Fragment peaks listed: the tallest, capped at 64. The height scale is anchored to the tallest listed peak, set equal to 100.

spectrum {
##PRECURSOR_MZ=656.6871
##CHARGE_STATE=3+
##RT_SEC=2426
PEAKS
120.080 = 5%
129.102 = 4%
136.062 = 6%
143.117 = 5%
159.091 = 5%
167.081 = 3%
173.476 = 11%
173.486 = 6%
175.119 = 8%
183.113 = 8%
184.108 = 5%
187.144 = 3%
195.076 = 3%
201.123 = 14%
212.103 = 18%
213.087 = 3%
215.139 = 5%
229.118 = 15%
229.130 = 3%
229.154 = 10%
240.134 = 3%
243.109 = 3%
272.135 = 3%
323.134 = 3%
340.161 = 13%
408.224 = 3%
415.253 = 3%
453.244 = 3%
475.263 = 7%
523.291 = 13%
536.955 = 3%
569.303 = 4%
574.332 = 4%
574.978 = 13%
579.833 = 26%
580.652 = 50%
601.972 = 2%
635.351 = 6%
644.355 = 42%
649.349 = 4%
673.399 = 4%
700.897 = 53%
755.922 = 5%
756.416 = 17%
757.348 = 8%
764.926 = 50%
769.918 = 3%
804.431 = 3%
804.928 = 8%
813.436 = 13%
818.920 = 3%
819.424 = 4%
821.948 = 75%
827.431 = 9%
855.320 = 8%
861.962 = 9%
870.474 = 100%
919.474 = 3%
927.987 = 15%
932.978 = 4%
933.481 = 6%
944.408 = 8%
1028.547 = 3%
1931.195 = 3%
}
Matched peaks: 175.119 [y1] | 475.263 [y4] | 574.332 [y5] | 673.399 [y6] | 415.253 [y7^2] | 523.291 [y9^2] | 579.833 [y10^2] | 644.355 [y11^2] | 700.897 [y12^2] | 764.926 [y13^2] | 821.948 [y14^2] | 870.474 [y15^2] | 580.652 [y15^3] | 927.987 [y16^2] | 229.118 [b2] | 272.135 [y2-17] | 229.130 [y4-18^2] | 1028.547 [y9-17] | 635.351 [y11-18^2] | 755.922 [y13-18^2] | 756.416 [y13-17^2] | 813.436 [y14-17^2] | 861.962 [y15-17^2] | 919.474 [y16-17^2] | 201.123 [a2] | 184.108 [PN-28 internal] | 212.103 [PN internal] | 213.087 [DP internal] | 243.109 [NQ internal] | 340.161 [PNQ internal] | 453.244 [PNQL internal]
Peptide call: IDPNQLELSERVVSVNR [near certain]
Modifications: none | Formula: C83H142N26O29 | Backbone bonds with an ion: 13 of 16 | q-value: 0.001 | From protein: Small ribosomal subunit protein uS5 (rpsE, T0D831) | Protein positions: 3-19 | Organism: Alicyclobacillus acidoterrestris | Precursor neutral mass: 1967.039 Da | Order not shown by the fragments: S9-E10, S14-N16

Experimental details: The origin of the sample is Alicyclobacillus acidoterrestris. Sample details: material: cells; medium: AAM medium. Digestion of the proteins employed trypsin. Acquisition: HCD on Q Exactive HF.